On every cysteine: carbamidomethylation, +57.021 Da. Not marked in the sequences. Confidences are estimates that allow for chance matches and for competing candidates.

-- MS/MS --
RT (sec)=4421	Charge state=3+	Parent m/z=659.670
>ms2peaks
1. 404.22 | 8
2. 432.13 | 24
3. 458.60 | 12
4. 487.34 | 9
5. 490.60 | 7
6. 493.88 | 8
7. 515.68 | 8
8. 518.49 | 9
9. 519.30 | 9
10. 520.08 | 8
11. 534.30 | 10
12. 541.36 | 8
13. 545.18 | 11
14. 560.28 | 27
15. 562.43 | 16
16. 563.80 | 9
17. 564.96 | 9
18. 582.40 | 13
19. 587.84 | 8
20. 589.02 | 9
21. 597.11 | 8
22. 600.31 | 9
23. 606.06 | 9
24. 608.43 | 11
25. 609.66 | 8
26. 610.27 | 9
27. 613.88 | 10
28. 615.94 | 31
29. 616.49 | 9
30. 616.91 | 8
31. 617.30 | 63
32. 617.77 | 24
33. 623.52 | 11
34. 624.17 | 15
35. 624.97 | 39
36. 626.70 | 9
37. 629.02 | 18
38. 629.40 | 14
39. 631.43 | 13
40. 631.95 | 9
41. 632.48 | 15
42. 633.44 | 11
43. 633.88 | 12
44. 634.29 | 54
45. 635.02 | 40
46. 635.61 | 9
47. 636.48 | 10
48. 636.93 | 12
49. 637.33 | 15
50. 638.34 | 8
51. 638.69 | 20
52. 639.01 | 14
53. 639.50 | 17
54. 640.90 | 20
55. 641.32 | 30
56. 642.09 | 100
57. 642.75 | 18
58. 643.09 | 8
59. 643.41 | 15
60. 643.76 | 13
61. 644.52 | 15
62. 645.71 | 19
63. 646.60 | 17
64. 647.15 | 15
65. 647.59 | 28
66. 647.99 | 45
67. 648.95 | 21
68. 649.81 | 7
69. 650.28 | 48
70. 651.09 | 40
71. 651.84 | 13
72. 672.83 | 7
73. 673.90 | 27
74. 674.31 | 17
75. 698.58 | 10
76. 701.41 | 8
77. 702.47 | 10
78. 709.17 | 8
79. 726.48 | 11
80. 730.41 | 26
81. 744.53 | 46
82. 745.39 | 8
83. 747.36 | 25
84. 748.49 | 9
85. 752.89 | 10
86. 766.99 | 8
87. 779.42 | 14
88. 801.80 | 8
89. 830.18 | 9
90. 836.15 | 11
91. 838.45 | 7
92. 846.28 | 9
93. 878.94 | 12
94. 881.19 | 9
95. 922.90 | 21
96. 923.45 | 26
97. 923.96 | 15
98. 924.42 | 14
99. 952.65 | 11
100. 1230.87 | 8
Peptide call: GLFSLILGDENAIDDTQR - 0.99
Elemental formula: C85H137N23O31
Calculated mass: 1975.9851 Da
Intensity explained: 19%
From protein: ER membrane protein complex subunit 3 (At4g12590, Q9SU27)
Precursor neutral mass: 1975.988 Da
Order not fixed by the main ion series: G1-I6, D9-A12, T16-R18
Marked peaks: 404.22 -> y3; 589.02 -> y10^2+; 615.94 -> b12^2+; 617.30 -> y11^2+; 631.43 -> b6; 634.29 -> y5; 672.83 -> b13^2+; 673.90 -> y12^2+; 726.48 -> b7-H2O; 744.53 -> b7; 745.39 -> b7 isotope; 747.36 -> y6; 748.49 -> y6 isotope

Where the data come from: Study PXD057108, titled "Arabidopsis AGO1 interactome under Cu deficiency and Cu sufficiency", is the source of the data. The origin of the sample is Arabidopsis thaliana. Sample conditions: strain: Col-0; material: seedlings; time: 12 days growth; extract: Strep-Tactin affinity purification of TST-AGO1 complexes. Protein cleavage by trypsin. Instrument: Orbitrap Fusion; fragmentation: CID. Fragment tolerance: 0.5 m/z.